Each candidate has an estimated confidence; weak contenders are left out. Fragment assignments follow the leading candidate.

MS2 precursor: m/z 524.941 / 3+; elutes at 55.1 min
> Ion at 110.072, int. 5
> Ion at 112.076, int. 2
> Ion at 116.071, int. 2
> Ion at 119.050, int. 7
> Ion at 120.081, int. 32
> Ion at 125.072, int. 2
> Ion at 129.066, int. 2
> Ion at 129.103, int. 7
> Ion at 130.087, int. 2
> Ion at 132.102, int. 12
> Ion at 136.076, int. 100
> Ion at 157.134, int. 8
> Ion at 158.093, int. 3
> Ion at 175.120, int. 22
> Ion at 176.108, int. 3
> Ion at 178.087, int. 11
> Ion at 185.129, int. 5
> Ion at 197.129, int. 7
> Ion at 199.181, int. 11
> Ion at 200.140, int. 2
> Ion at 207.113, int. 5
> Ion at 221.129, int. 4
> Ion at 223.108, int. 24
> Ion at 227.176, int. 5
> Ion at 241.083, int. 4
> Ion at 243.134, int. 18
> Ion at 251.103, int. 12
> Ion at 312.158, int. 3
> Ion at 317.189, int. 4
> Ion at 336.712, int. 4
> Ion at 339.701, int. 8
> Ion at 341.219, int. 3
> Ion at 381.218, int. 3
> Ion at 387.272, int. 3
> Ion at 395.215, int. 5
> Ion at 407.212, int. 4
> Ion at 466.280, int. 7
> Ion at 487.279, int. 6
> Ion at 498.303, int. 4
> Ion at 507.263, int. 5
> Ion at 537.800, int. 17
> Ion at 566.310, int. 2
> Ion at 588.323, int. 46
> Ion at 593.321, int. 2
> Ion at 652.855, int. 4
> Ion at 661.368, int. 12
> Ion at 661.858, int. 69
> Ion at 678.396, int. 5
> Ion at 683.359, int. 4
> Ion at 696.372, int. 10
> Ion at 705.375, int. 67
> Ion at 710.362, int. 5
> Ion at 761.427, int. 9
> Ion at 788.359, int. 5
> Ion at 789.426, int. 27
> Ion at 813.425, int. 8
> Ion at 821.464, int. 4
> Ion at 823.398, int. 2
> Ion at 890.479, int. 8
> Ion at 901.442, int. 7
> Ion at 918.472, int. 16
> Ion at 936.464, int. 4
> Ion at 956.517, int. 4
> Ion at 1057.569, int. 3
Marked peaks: imm. F at 120.081, imm. Y at 136.076, y1-NH3 at 158.093, y1 at 175.120, a2 at 223.108, int. EI at 243.134, b2 at 251.103, y5^2 at 336.712, y3 at 387.272, y8^2 at 487.279, y4-H2O at 498.303, y9^2 at 537.800, y10^2 at 588.323, y11-H2O^2 at 652.855, y11^2 at 661.858, y12-H2O^2 at 696.372, y12^2 at 705.375, y8-NH3 at 956.517, y9-NH3 at 1057.569
Plausible peptides: {"YSFTTTAEREIVR": "99%"}
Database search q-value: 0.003; Peptide ends: one end was not made by the enzyme

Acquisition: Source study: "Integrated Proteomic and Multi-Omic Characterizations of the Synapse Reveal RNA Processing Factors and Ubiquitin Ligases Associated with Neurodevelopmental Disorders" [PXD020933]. Species listed for the study: Homo sapiens and Mus musculus. Sample details: material: cortex; genotype: wild type; treatment: immunoprecipitation with anti-CUL3; time: adult; extract: immunoprecipitate. Protease: trypsin. Instrument = Q Exactive; fragmentation = HCD.